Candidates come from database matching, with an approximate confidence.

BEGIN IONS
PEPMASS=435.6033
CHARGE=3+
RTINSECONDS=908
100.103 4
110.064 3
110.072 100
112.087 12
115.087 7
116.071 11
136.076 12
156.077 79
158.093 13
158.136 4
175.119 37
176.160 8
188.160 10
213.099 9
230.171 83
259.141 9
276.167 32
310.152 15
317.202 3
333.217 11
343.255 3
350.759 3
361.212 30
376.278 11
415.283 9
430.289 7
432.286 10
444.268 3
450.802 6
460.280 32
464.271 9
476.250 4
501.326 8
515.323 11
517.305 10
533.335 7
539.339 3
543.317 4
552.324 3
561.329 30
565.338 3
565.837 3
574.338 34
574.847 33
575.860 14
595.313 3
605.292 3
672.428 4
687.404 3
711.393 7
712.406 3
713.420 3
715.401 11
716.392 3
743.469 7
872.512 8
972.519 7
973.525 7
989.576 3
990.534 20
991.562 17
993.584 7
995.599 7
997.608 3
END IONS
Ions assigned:
* 175.119 = y1 +R
* 276.167 = y2 +T
* 476.250 = y4 +AE
* 605.292 = y5 +E
* 343.255 = b1 +[TMT6plex]-L
* 350.759 = b2^2+ +K[TMT6plex]
* 415.283 = b3^2+ +E
* 450.802 = b4^2+ +A
* 515.323 = b5^2+ +E
* 158.093 = y1-NH3
* 259.141 = y2-NH3
* 112.087 = imm R-NH3
* 230.171 = cleaved tag
Peptide: [TMT6plex]-LK[TMT6plex]EAETR
Probability: 99%
Molecular formula: C51[13C]8H103N13[15N]2O17; Share of listed intensity explained: 25%; Cleavages seen: 6 of 6; Residues whose order the peaks leave open: none

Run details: The sample material stems from Homo sapiens. Experimental condition: run type: fraction series; material: synovial tissue; mixed groups: rheumatoid arthritis pools and osteoarthritis pools; extract: high pH reversed-phase peptide fraction. Protease used: trypsin. Run on Q Exactive, fragmented with HCD.